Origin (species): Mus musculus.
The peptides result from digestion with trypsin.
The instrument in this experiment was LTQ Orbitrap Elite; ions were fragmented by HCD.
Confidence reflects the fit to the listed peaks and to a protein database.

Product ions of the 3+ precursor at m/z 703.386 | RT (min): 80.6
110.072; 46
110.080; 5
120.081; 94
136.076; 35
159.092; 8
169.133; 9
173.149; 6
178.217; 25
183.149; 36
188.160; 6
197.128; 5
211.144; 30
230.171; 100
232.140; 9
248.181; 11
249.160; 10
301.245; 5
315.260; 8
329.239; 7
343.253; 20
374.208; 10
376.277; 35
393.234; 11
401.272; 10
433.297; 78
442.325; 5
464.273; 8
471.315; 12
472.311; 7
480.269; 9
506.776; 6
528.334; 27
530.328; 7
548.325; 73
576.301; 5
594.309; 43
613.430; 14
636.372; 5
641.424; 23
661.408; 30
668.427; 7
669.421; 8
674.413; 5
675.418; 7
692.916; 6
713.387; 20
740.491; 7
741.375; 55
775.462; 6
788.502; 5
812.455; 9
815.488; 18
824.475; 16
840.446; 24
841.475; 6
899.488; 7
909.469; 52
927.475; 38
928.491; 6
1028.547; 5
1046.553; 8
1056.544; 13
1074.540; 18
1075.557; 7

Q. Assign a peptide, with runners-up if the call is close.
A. (tmt)-YSNFVSFPLYLN(deam)GK(tmt)
ID confidence: 99%

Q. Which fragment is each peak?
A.
m/z 120.081: immonium F
m/z 136.076: immonium Y
m/z 183.149: internal-PL-CO
m/z 211.144: internal-PL
m/z 230.171: cleaved tag
m/z 374.208: internal-PLY
m/z 376.277: y1
m/z 393.234: b1
m/z 433.297: y2
m/z 480.269: b2
m/z 548.325: y3
m/z 576.301: b3-H2O
m/z 594.309: b3
m/z 661.408: y4
m/z 713.387: a4
m/z 741.375: b4
m/z 812.455: a5
m/z 824.475: y5
m/z 840.446: b5
m/z 899.488: a6
m/z 909.469: b6-H2O
m/z 927.475: b6
m/z 1046.553: a7
m/z 1056.544: b7-H2O
m/z 1074.540: b7

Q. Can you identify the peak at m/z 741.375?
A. Peak at m/z 741.375, assigned b4: the first 4 residues (YSNF), charge 1+.

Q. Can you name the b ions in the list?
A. b1, b2, b3, b4, b5, b6 and b7.

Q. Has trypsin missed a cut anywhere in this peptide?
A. Count: 0.